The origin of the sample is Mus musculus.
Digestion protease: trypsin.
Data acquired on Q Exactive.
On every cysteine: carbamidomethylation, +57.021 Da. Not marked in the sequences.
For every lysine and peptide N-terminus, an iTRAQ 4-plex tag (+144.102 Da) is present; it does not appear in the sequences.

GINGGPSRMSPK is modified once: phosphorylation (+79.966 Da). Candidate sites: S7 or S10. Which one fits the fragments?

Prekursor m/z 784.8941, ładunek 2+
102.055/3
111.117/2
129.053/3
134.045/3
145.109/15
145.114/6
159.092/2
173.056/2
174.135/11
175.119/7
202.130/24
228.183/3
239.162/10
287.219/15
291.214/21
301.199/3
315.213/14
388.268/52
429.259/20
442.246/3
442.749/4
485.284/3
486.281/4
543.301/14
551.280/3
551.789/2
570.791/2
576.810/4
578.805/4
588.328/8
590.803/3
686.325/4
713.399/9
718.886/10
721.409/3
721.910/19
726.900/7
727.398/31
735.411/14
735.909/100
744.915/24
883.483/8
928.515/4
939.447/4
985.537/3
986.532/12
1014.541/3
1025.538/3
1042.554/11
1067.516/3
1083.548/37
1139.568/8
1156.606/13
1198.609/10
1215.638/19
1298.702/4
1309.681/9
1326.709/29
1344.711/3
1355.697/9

Site = S10; peptide = GINGGPSRMS[Phospho]PK. The assignment to S10 agrees with b(8)++ at 442.246, b(7) at 727.398 and b(8) at 883.483, while the assignment to S7 does not.

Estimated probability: 99%
Peak identities: {"p-H3PO4++": 735.909, "y(2)": 388.268, "b(10)-H3PO4": 1083.548, "b(7)": 727.398, "b(1)": 202.130, "y(1)": 291.214, "b(3)": 429.259, "intact tag": 145.109, "a(2)": 287.219, "b(2)": 315.213, "b(5)": 543.301, "y(10)-H3PO4": 1156.606, "a(9)": 986.532, "y(9)-H3PO4": 1042.554, "a(1)": 174.135, "y(4)-H3PO4": 588.328, "b(8)": 883.483, "y(7)-H3PO4": 928.515, "y(10)-H3PO4++": 578.805, "b(4)": 486.281, "b(11)-H3PO4++": 590.803, "b(8)++": 442.246, "y(8)-H3PO4": 985.537, "b(9)": 1014.541}